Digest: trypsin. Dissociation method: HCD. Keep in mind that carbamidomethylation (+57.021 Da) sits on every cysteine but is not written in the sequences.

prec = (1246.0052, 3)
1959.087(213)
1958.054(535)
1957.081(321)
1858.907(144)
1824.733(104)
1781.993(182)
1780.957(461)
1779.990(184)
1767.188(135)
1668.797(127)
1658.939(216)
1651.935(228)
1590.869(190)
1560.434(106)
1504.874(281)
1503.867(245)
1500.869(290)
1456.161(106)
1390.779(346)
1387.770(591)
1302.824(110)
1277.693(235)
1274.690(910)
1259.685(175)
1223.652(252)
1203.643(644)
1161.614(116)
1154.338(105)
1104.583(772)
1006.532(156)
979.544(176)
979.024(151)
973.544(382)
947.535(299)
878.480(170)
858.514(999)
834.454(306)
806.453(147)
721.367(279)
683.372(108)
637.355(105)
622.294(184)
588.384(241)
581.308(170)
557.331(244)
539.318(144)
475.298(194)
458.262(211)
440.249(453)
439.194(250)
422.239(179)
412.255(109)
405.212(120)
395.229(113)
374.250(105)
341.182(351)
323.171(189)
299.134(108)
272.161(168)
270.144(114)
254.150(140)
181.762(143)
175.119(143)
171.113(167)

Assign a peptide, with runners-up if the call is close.
GITSVVPSHQATVLLFEPSNGTLLAVMDGNVITAKR
How sure: 0.99

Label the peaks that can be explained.
171.11 → b2
175.12 → y1
254.15 → b3-H2O
272.16 → b3
299.13 → internal-PSN
341.18 → b4-H2O
374.25 → y3
440.25 → b5-H2O
458.26 → b5
475.30 → y4
539.32 → b6-H2O
557.33 → b6
581.31 → b12-NH3++
588.38 → y5
622.29 → internal-PSHQAT
858.51 → y8
878.48 → b9
973.54 → y9
979.02 → y19++
1006.53 → b10
1104.58 → y10
1203.64 → y11
1259.69 → b13-H2O
1274.69 → y12
1277.69 → b13
1387.77 → y13
1390.78 → b14
1500.87 → y14
1503.87 → b15
1504.87 → b15 M+1
1658.94 → y16
1779.99 → b17
1957.08 → y19